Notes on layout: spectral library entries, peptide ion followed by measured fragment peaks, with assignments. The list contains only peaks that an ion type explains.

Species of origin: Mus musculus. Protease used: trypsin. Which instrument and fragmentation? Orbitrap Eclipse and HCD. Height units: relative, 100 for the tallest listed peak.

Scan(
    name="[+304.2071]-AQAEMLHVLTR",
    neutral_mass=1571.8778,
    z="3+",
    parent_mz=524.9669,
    ms2={110.071: (36, "immonium H"), 158.093: (3, "y1-NH3"), 175.119: (17, "y1"), 201.087: (5, "internal AE"), 209.140: (12, "internal HV-CO"), 223.156: (2, "internal LH-CO"), 237.135: (12, "internal HV"), 251.150: (7, "internal LH"), 259.140: (9, "y2-NH3"), 276.167: (8, "y2"), 305.215: (5, "cleaved tag"), 313.193: (32, "y5^2"), 348.257: (4, "a1"), 350.219: (8, "internal LHV"), 369.735: (4, "y6^2"), 372.224: (5, "y3-NH3"), 376.252: (27, "b1"), 382.191: (5, "internal MLH"), 389.251: (37, "y3"), 435.256: (3, "y7^2"), 471.293: (3, "y4-NH3"), 476.315: (4, "a2"), 481.260: (2, "internal MLHV"), 488.319: (70, "y4"), 504.310: (47, "b2"), 543.291: (8, "b7^2"), 547.353: (5, "a3"), 558.321: (3, "b3-NH3"), 575.348: (48, "b3"), 590.812: (4, "y10-NH3^2"), 608.352: (6, "y5-NH3"), 625.379: (90, "y5"), 676.396: (9, "a4"), 687.364: (2, "b4-NH3"), 704.390: (100, "b4"), 738.463: (39, "y6"), 807.436: (8, "a5"), 835.431: (57, "b5"), 869.503: (32, "y7"), 920.520: (5, "a6"), 948.515: (30, "b6"), 980.535: (4, "y8-H2O"), 998.545: (19, "y8"), 1069.582: (23, "y9"), 1179.631: (2, "y10-H2O"), 1180.616: (4, "y10-NH3"), 1197.641: (14, "y10")}
)
Confidence in the match: 99%

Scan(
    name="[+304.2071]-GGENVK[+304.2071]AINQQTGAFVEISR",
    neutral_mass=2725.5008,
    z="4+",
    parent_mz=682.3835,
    ms2={120.081: (6, "immonium F"), 175.119: (6, "y1"), 243.109: (6, "internal NQ"), 262.151: (5, "y2"), 305.214: (18, "cleaved tag"), 362.235: (4, "b1"), 375.235: (10, "y3"), 419.257: (7, "b2"), 504.278: (16, "y4"), 504.346: (4, "internal K[+304.2071]A"), 548.300: (15, "b3"), 588.846: (4, "b6-NH3^2"), 597.360: (58, "b6^2"), 603.346: (21, "y5"), 632.879: (100, "b7^2"), 662.343: (52, "b4"), 689.421: (31, "b8^2"), 746.442: (15, "b9^2"), 750.414: (27, "y6"), 761.411: (10, "b5"), 810.472: (7, "b10^2"), 821.452: (13, "y7"), 878.472: (44, "y8"), 979.520: (45, "y9"), 1089.569: (4, "y10-H2O"), 1090.557: (7, "y10-NH3"), 1107.578: (12, "y10"), 1235.635: (4, "y11"), 1349.680: (13, "y12")}
)
Confidence in the match: 99%

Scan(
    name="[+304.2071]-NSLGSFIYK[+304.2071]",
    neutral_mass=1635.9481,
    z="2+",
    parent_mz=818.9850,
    ms2={120.081: (11, "immonium F"), 136.076: (11, "immonium Y"), 305.215: (42, "cleaved tag"), 419.258: (46, "b1"), 451.320: (97, "y1"), 478.296: (12, "a2"), 506.290: (45, "b2"), 591.381: (17, "a3"), 614.384: (100, "y2"), 619.374: (45, "b3"), 676.397: (32, "b4"), 727.467: (40, "y3"), 735.433: (15, "a5"), 745.417: (20, "b5-H2O"), 763.427: (58, "b5"), 809.978: (10, "p-H2O^2"), 874.532: (33, "y4"), 882.501: (37, "a6"), 892.485: (19, "b6-H2O"), 910.496: (85, "b6"), 961.571: (14, "y5"), 995.584: (12, "a7"), 1006.555: (11, "b7-NH3"), 1018.589: (56, "y6"), 1023.580: (97, "b7"), 1131.676: (15, "y7"), 1186.643: (39, "b8"), 1218.706: (29, "y8")}
)
Confidence in the match: 99%

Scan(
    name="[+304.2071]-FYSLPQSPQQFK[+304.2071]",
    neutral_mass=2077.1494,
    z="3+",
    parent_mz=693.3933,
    ms2={120.081: (6, "immonium F"), 185.092: (4, "internal SP"), 198.124: (14, "internal PQ-CO"), 226.119: (68, "internal PQ"), 257.125: (5, "internal QQ"), 295.141: (11, "internal PQS-H2O"), 305.215: (20, "cleaved tag"), 313.151: (29, "internal PQS"), 354.178: (19, "internal PQQ"), 424.289: (11, "a1"), 441.210: (4, "internal QSPQ"), 451.321: (84, "y1"), 452.283: (37, "b1"), 467.770: (11, "y5-NH3^2"), 476.283: (13, "y5^2"), 587.352: (8, "a2"), 598.389: (72, "y2"), 615.347: (36, "b2"), 674.385: (12, "a3"), 684.369: (40, "b3-H2O"), 702.379: (99, "b3"), 708.437: (6, "y3-H2O"), 709.422: (23, "y3-NH3"), 726.448: (54, "y3"), 787.469: (30, "a4"), 797.453: (36, "b4-H2O"), 815.464: (100, "b4"), 837.481: (16, "y4-NH3"), 854.507: (9, "y4"), 951.559: (29, "y5"), 1012.580: (4, "a6"), 1038.592: (7, "y6"), 1040.575: (11, "b6"), 1099.610: (4, "a7"), 1127.607: (7, "b7")}
)
Confidence in the match: 99%